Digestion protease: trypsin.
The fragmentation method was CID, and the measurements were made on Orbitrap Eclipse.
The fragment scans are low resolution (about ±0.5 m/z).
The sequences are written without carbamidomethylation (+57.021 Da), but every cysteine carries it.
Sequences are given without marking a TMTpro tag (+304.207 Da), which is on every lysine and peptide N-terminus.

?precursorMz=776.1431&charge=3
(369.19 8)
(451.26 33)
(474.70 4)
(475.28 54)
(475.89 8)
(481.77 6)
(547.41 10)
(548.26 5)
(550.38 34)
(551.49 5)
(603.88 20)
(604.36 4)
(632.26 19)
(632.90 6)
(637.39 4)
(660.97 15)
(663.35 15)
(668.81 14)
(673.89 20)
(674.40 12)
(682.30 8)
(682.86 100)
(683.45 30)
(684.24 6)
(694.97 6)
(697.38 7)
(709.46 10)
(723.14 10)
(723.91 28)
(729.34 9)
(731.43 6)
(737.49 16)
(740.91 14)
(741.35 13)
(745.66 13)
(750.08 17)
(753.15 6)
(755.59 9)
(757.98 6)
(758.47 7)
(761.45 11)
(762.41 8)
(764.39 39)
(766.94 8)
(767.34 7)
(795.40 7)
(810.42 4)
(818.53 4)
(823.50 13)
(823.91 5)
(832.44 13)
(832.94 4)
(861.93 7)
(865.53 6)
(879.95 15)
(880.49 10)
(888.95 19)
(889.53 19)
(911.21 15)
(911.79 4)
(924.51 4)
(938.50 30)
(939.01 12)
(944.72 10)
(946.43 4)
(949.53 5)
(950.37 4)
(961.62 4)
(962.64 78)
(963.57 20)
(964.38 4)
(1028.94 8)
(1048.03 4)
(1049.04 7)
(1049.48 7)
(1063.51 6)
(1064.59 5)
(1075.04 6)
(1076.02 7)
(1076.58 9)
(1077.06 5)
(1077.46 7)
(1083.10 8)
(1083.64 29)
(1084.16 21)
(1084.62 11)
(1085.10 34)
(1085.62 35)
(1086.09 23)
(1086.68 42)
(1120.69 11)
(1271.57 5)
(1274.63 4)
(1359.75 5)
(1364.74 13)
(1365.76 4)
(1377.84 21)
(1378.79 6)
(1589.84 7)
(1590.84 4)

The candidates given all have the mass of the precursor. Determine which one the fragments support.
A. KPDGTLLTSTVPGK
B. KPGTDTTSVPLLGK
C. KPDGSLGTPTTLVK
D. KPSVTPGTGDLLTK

Option C. b and y ions that find a matching peak: 12 for A, 7 for B, 26 for C and 8 for D.

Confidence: near certain, 99%
Fragment matches:
369.19: b1²⁺
451.26: y1
475.28: b3²⁺
481.77: y6²⁺
547.41: b5²⁺
550.38: y2
551.49: y2 M+1
603.88: b6²⁺
632.26: b7²⁺
660.97: y10²⁺
663.35: y3
673.89: b8-H2O²⁺
682.86: b8²⁺
709.46: a1
731.43: b9²⁺
737.49: b1
764.39: y4
795.40: y13²⁺
823.50: b11-H2O²⁺
832.44: b11²⁺
865.53: y5
879.95: b12-H2O²⁺
888.95: b12²⁺
938.50: b13²⁺
949.53: b3
962.64: y6
963.57: y6 M+1
1076.58: b5-NH3
1120.69: y8
1359.75: y11-H2O
1364.74: b8
1365.76: b8 M+1
1377.84: y11
1378.79: y11 M+1
1589.84: y13
1590.84: y13 M+1